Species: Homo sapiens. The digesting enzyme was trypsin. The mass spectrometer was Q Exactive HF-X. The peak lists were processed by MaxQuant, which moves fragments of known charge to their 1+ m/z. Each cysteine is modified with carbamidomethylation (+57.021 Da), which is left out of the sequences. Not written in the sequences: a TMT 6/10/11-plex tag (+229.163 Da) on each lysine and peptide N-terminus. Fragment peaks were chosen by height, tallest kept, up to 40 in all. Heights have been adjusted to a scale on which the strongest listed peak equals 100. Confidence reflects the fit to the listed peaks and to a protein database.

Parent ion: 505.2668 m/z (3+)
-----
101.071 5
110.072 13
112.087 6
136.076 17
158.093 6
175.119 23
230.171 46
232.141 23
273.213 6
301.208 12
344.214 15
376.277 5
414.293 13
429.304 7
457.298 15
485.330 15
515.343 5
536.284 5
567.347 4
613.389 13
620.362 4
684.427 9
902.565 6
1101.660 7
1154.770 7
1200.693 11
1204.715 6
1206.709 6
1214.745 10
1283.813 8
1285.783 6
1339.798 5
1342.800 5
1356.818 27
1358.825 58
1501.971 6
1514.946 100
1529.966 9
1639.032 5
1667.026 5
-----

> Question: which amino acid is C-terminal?
Arginine, R.

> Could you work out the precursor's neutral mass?
The expression (m/z − 1.00728) × 3 evaluates to 1512.779 Da.

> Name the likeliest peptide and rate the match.
NLYPSSSPYTR
Conf.: 0.99

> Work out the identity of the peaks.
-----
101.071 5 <?>
110.072 13 <?>
112.087 6 <immonium R-NH3>
136.076 17 <immonium Y>
158.093 6 <y1-NH3>
175.119 23 <y1>
230.171 46 <tag ion>
232.141 23 <?>
273.213 6 <?>
301.208 12 <?>
344.214 15 <b1>
376.277 5 <?>
414.293 13 <?>
429.304 7 <a2>
457.298 15 <b2>
485.330 15 <?>
515.343 5 <?>
536.284 5 <y4>
567.347 4 <?>
613.389 13 <?>
620.362 4 <b3>
684.427 9 <?>
902.565 6 <?>
1101.660 7 <?>
1154.770 7 <?>
1200.693 11 <?>
1204.715 6 <?>
1206.709 6 <?>
1214.745 10 <?>
1283.813 8 <?>
1285.783 6 <?>
1339.798 5 <?>
1342.800 5 <?>
1356.818 27 <?>
1358.825 58 <?>
1501.971 6 <?>
1514.946 100 <?>
1529.966 9 <?>
1639.032 5 <?>
1667.026 5 <?>
-----

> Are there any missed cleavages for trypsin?
There are none.

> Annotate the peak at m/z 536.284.
The ion observed at m/z 536.284 is y4. It represents the last 4 residues (PYTR), charge 1+.

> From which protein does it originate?
Protein SGT1 homolog (SUGT1, Q9Y2Z0), residues 275 to 285.

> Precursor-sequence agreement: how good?
Expected m/z 505.2665; deviation +0.7 ppm.